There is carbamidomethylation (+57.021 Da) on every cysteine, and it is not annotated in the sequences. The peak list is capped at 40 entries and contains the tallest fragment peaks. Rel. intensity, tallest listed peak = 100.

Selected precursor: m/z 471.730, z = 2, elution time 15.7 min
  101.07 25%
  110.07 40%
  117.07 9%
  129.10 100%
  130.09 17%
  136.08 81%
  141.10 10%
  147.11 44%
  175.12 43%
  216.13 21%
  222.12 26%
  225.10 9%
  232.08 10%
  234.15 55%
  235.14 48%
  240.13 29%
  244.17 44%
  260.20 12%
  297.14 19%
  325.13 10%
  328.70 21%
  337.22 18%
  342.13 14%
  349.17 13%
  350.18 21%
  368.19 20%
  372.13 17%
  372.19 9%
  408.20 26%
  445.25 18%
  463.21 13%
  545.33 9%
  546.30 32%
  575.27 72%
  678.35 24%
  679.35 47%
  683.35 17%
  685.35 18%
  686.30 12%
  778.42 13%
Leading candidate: (-17.03)-QKQPEDSK
Match probability: 99%
Other contenders: n/a
Modified residues: cyclisation to pyroglutamate on the N-terminus
Chemical formula: C39H63N11O16
Theoretical neutral mass: 941.4454 Da
Explained intensity: 43%
Backbone bonds with an ion: 5 of 7
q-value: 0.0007
Organism: Bombyx mori
Neutral mass: 941.445 Da
Stretches of unproven order: Q1-K2, P4-E5
Interpreted peaks: 147.11 [y1+]; 234.15 [y2+]; 349.17 [y3+]; 575.27 [y5+]; 240.13 [b2+]; 368.19 [b3+]; 129.10 [y1-H2O+]; 130.09 [y1-NH3+]; 216.13 [y2-H2O+]; 686.30 [y6-NH3+]; 222.12 [b2-H2O+]; 350.18 [b3-H2O+]; 342.13 [int(PED)]; 101.07 [imm Q]

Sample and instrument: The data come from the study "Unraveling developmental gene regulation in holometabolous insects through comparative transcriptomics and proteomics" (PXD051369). The sample was taken from Bombyx mori. Sample details: material: whole animal; time: pupa, day 3 post-pupation; stage: pupa. Proteins were subjected to digestion with trypsin. Tandem mass spectra were obtained on Orbitrap Exploris 480 by means of HCD fragmentation.